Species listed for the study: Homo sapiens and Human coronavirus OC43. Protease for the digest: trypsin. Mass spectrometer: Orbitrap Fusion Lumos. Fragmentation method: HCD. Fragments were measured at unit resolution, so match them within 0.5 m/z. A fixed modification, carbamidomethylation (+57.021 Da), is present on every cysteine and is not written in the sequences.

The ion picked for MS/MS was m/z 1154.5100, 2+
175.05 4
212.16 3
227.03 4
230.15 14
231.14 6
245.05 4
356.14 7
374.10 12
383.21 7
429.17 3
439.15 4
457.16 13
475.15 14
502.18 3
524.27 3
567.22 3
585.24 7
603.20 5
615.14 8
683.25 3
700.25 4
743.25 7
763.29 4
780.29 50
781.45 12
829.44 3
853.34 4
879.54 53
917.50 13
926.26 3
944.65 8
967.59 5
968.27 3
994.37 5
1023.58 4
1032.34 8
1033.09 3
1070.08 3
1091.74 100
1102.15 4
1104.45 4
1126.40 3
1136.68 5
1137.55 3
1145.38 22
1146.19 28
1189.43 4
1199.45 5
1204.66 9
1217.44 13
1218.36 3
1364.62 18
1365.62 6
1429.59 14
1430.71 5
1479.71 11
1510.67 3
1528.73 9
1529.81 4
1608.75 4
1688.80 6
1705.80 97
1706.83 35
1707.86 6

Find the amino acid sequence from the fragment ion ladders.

With a charge of 2+, the precursor at m/z 1154.5100 amounts to 2307.005 Da as a neutral molecule.

The y ladder begins at 19.018 (water plus a proton) and is read from the C-terminus:
y1 175.05: +156.03 = R
y3 383.21: +208.16 = possibly A + H (order not shown)
y? 780.29: +397.08 = a gap that this step does not resolve
y? 879.54: +99.25 = V
y? 994.37: +114.83 = D
y? 1091.74: +97.37 = P
y? 1204.66: +112.92 = L/I
y? 1364.62: +159.96 = C(+57.02)
y? 1479.71: +115.09 = D
y? 1705.80: +226.09 = possibly E + P, or L/I + L/I (order not shown)
Gap between the last y ion and the whole peptide (MH+): 602.21 = a gap that this step does not resolve

Series: b; read from: N-terminus; start: a proton (1.007):
b2 245.05: +244.04 = possibly D + E, or F + P, or L/I + M, or M(+15.99) + P (order not shown)
b3 374.10: +129.05 = E
b4 475.15: +101.05 = T
b5 603.20: +128.05 = K/Q
b6 700.25: +97.05 = P
b7 829.44: +129.19 = E
b9 1104.45: +275.01 = possibly C(+57.02) + D, or F + K/Q, or K/Q + M(+15.99) (order not shown)
b10 1217.44: +112.99 = L/I
b12 1429.59: +212.15 = possibly D + P, or L/I + V (order not shown)
b13 1528.73: +99.14 = V

Putting the steps together: [244.04]ET(K/Q)PEDCLPDV[397.08][208.16]R. This is not a full sequence. Each L may be isoleucine.

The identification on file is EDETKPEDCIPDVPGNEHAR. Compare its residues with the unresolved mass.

The gap of 244.04 is ED, calculated 244.070.
The gap of 397.08 is PGNE, calculated 397.160.
The gap of 208.16 is HA, calculated 208.096.
Whole peptide: calculated 2307.007 Da, measured 2307.005.

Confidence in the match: 0.99
Ions assigned: 175.05 [y1+]; 227.03 [b2-H2O+]; 245.05 [b2+]; 356.14 [b3-H2O+]; 374.10 [b3+]; 383.21 [y3+]; 457.16 [b4-H2O+]; 475.15 [b4+]; 585.24 [b5-H2O+]; 603.20 [b5+]; 700.25 [b6+]; 763.29 [y7-NH3+]; 780.29 [y7+]; 781.45 [y7+ isotope]; 829.44 [b7+]; 853.34 [y15++]; 879.54 [y8+]; 917.50 [y16++]; 926.26 [b8-H2O+]; 994.37 [y9+]; 1091.74 [y10+]; 1104.45 [b9+]; 1145.38 [prec-H2O++]; 1199.45 [b10-H2O+]; 1204.66 [y11+]; 1217.44 [b10+]; 1218.36 [b10+ isotope]; 1364.62 [y12+]; 1365.62 [y12+ isotope]; 1429.59 [b12+]; 1430.71 [b12+ isotope]; 1479.71 [y13+]; 1510.67 [b13-H2O+]; 1528.73 [b13+]; 1529.81 [b13+ isotope]; 1688.80 [y15-NH3+]; 1705.80 [y15+]; 1706.83 [y15+ isotope]